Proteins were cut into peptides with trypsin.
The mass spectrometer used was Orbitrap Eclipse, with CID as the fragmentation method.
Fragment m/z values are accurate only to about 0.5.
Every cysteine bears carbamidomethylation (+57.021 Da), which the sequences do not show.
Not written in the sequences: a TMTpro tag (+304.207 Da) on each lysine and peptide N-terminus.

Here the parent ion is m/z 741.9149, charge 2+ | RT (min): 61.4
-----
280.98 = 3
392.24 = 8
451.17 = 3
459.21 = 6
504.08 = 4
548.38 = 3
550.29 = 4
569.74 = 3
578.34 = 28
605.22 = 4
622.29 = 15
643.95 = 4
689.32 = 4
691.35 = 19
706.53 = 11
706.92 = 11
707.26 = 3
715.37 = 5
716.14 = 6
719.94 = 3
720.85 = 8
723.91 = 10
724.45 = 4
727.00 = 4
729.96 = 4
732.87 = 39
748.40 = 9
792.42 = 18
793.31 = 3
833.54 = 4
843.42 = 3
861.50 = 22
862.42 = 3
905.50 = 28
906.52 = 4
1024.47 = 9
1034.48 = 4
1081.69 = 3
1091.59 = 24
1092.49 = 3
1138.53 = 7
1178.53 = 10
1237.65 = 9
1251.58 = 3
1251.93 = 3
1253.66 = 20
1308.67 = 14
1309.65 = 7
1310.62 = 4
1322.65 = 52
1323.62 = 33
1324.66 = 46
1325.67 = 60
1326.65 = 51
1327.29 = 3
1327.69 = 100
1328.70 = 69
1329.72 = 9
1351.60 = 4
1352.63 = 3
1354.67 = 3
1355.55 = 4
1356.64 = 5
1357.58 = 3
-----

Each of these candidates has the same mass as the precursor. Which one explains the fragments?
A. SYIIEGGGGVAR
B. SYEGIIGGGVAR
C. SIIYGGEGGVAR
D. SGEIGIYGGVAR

D

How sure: secure
Marked peaks: 392.24 (b1); 459.21 (y5); 550.29 (a3); 578.34 (b3); 605.22 (y6-NH3); 622.29 (y6); 691.35 (b4); 732.87 (precursor-H2O++); 748.40 (b5); 792.42 (y8); 793.31 (y8 M+1); 833.54 (a6); 843.42 (b6-H2O); 861.50 (b6); 862.42 (b6 M+1); 905.50 (y9); 906.52 (y9 M+1); 1024.47 (b7); 1034.48 (y10); 1081.69 (b8); 1091.59 (y11); 1092.49 (y11 M+1); 1138.53 (b9); 1237.65 (b10); 1308.67 (b11); 1309.65 (b11 M+1)